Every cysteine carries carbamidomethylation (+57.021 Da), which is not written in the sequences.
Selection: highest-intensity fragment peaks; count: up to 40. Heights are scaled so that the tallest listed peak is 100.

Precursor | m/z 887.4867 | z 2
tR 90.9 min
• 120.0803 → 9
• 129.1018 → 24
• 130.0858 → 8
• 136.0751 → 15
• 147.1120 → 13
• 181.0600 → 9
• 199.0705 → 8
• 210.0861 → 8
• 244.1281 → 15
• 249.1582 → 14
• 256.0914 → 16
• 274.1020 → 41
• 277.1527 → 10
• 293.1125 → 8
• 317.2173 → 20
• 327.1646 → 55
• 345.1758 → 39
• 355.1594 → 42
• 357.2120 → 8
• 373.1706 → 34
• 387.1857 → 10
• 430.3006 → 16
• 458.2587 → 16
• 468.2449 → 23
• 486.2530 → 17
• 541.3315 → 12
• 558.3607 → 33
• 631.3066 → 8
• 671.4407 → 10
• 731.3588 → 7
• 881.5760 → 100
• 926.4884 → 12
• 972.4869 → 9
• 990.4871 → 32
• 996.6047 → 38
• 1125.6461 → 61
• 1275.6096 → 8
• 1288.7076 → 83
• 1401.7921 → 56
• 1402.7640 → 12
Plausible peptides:
  ESGVLYEDPLIQIGIK | 0.99
Modifications: none
Monoisotopic mass: 1772.9560 Da
Backbone bonds with an ion: 11 of 15
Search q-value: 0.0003
Taxon: Marchantia polymorpha
Neutral mass: 1772.959 Da
Residues the ladder does not order: E1-G3, P9-L10, G14-I15
Peak labels: 129.1018 y1-18, 130.0858 y1-17, 136.0751 immonium Y, 147.1120 y1, 199.0705 b2-18, 244.1281 int(SGV), 249.1582 int(LY-28), 256.0914 b3-18, 274.1020 b3, 277.1527 int(LY), 293.1125 int(YE), 317.2173 y3, 345.1758 a4, 355.1594 b4-18, 357.2120 int(SGVL), 373.1706 b4, 430.3006 y4, 458.2587 a5, 468.2449 b5-18, 486.2530 b5, 541.3315 y5-17, 558.3607 y5, 631.3066 b6-18, 671.4407 y6, 881.5760 y8, 996.6047 y9, 1125.6461 y10, 1288.7076 y11, 1401.7921 y12

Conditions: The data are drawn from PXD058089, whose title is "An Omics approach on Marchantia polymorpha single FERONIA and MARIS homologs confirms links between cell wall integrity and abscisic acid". Derived from Marchantia polymorpha. Thalli with rhizoids ground, urea/DTT extraction, chloroform-methanol precipitation, trypsin digest; pooled library SCX StageTip fractionation; EASY-nLC 1200 C18 nanoLC, Q Exactive Plus, data-dependent Top15 HCD. The digesting enzyme was trypsin. Mass spectrometer Q Exactive Plus, fragmentation HCD.